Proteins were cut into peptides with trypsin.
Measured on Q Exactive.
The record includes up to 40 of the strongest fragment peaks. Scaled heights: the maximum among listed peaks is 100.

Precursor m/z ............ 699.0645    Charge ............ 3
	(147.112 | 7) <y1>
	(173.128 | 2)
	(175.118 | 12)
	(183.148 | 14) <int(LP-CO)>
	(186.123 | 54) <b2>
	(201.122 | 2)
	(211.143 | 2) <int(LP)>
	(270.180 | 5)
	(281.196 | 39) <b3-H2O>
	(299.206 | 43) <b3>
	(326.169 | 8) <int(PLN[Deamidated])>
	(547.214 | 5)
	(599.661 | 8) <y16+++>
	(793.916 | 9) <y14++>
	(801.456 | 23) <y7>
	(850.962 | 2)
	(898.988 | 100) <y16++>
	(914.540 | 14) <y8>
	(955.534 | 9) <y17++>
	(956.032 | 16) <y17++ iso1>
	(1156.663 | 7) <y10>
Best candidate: GKLPLN[Deamidated]SEVEILGIREAQK
Posterior probability: 0.80
Not ruled out: something unlisted - 0.20